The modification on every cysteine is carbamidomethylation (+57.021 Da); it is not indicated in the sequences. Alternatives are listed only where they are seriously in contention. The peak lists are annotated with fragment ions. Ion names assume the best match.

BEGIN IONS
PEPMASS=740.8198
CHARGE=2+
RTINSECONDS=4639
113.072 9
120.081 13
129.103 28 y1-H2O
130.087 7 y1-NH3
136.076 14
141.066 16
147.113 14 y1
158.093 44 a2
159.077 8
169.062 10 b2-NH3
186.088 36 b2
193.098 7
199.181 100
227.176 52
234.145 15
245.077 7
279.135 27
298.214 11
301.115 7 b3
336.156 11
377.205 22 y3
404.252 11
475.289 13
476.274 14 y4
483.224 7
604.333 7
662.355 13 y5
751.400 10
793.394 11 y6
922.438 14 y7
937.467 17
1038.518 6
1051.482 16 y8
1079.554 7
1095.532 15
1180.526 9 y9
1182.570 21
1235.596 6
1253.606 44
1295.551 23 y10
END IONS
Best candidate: NADEEEMWVTEK 99%
Chemical formula: C62H93N15O25S; Theoretical neutral mass: 1479.6188 Da; Share of listed intensity explained: 37%; Cleavages seen: 9 of 11; Protein match: Spectrin beta chain (NEMVEDRAFT_v1g165235, A7S1C0); Position in protein: 619-630; Taxon: Nematostella vectensis; Order not fixed by the main ion series: N1-A2, T10-E11

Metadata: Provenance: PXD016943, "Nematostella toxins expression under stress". The sample comes from Nematostella vectensis. Experimental condition: material: whole polyps (3 females pooled); strain: North Carolina population; treatment: control (20 °C, normal conditions). Proteins were subjected to digestion with trypsin. Mass spectrometer: Q Exactive. Fragmentation method: HCD.